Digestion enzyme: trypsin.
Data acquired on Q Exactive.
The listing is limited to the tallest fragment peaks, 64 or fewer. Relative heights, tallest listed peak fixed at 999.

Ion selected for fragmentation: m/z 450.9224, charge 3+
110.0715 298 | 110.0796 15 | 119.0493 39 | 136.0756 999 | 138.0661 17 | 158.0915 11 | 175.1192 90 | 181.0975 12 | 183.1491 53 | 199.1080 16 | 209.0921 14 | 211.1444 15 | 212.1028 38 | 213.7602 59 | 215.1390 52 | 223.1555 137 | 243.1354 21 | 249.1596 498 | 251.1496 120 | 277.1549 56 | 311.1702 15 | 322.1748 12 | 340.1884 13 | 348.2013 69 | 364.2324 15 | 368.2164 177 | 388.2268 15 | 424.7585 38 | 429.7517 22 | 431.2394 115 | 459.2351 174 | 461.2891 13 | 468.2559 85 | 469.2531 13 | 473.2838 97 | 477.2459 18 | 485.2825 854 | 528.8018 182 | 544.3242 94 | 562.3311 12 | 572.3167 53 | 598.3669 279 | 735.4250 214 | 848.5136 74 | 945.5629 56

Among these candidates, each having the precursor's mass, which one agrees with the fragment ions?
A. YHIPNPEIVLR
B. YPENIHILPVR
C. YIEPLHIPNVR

C; YIEPLHIPNVR.

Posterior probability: 99%
Assigned peaks:
110.07 → Imm-H
136.08 → Imm-Y
158.09 → y1-NH3+
175.12 → y1+
183.15 → internal-PL-CO
211.14 → internal-PL
212.10 → internal-PN
215.14 → internal-IE-CO
223.16 → internal-LH-CO
243.14 → internal-IE
249.16 → a2+
251.15 → internal-LH
277.15 → b2+
311.17 → internal-PNV
322.17 → internal-IEP-H2O
340.19 → internal-IEP
348.20 → internal-PLH
364.23 → internal-LHI
368.22 → y6++
388.23 → y3+
424.76 → y7++
461.29 → internal-PLHI
468.26 → y4-NH3+
473.28 → y8++
477.25 → internal-EPLH
485.28 → y4+
528.80 → y9-H2O++
598.37 → y5+
735.43 → y6+
848.51 → y7+
945.56 → y8+